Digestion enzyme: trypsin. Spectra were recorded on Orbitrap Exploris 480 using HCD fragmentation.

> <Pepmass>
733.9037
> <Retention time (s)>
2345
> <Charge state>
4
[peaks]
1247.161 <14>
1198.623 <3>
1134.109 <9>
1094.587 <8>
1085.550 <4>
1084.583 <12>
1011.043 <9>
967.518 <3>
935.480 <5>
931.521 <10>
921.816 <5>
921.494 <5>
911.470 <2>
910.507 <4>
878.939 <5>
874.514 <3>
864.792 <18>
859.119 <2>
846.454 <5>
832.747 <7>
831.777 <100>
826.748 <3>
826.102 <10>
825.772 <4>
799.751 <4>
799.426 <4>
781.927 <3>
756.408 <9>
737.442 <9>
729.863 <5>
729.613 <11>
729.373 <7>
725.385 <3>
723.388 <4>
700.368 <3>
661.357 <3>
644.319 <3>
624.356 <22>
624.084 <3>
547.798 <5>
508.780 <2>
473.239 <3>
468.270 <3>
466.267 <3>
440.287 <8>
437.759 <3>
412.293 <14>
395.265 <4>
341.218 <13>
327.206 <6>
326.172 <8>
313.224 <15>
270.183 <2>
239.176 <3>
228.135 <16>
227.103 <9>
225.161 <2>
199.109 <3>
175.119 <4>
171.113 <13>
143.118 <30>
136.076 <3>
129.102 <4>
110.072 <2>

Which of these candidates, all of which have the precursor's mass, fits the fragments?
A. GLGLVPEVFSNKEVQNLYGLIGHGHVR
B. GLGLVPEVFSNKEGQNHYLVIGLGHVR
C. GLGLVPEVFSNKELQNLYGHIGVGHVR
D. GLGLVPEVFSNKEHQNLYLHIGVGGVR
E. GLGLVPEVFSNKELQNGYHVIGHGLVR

C fits best.

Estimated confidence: 0.99
Fragment matches:
y22^3+	831.777
a2	143.118
y6	624.356
y23^3+	864.792
b3	228.135
a4	313.224
a5	412.293
y22^2+	1247.161
b2	171.113
b4	341.218
y19^2+	1084.583
y9	931.521
int. PE	227.103
y7	737.442
y20^2+	1134.109
y20^3+	756.408
y18^2+	1011.043
y10	1094.587
int. VPE	326.172
b5	440.287
int. IGVG	327.206
y15^2+	846.454
y10^2+	547.798
y25^3+	921.494
y19^3+	723.388
y21^3+	799.426
y1	175.119
y16^2+	910.507
y8^2+	437.759
y8	874.514
y21^2+	1198.623
y13^2+	725.385
y17^2+	967.518
immonium Y	136.076
y4	468.270
y9^2+	466.267
y12^2+	661.357
int. PEVF	473.239
y14^2+	781.927
int. PE-CO	199.109
int. GLV	270.183
immonium H	110.072